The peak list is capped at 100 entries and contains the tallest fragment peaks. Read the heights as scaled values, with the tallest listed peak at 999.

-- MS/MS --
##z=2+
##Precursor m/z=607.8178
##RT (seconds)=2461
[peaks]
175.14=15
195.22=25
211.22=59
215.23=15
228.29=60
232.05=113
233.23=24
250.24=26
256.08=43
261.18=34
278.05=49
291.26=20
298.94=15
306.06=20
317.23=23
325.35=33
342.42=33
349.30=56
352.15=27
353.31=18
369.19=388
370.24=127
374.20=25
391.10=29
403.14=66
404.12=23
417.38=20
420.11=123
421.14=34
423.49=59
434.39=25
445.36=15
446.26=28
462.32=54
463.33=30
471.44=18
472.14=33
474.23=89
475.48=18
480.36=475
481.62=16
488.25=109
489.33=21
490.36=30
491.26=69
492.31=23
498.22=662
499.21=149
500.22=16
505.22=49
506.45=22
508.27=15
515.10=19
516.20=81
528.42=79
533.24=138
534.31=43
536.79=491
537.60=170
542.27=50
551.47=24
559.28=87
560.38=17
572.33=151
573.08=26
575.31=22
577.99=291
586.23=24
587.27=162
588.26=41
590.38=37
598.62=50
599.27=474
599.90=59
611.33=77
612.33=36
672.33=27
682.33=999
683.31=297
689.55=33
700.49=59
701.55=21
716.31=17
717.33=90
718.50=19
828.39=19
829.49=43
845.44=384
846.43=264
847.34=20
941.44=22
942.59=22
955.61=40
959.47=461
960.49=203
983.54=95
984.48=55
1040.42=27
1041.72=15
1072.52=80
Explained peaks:
175.14  y1 +R
232.05  y2 +G
369.19  y3 +H
498.22  y4 +E
611.33  y5 +I
682.33  y6 +A
845.44  y7 +Y
959.47  y8 +N
480.36  y8++
1072.52  y9 +I
536.79  y9++
572.33  y10++ +A
256.08  b3 +AAI
370.24  b4 +N
533.24  b5 +Y
717.33  b7 +AI
983.54  b9 +EH
1040.42  b10 +G
941.44  y8-H2O
516.20  b5-NH3
586.23  b6-H2O
587.27  b6-NH3
829.49  b8-NH3
505.22  a5
599.27  precursor-H2O++
499.21  y4 isotope
534.31  b5 isotope
588.26  b6-NH3 isotope
612.33  y5 isotope
683.31  y6 isotope
718.50  b7 isotope
960.49  y8 isotope
984.48  b9 isotope
Call: AAINYAIEHGR 99%
Modified residues: none | Theoretical neutral mass: 1213.6204 Da | Matched intensity: 68% | Backbone bonds with an ion: 10 of 10 | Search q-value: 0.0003 | Order not shown by the fragments: none

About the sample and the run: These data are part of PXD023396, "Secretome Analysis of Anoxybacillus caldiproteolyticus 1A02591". Sample organism: Thermaerobacillus caldiproteolyticus. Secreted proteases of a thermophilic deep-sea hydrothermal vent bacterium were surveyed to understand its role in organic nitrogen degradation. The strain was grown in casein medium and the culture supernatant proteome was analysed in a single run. Protease: trypsin. Precursors were fragmented using CID; instrument: LTQ Orbitrap Elite. Fragment m/z values are accurate only to about 0.5.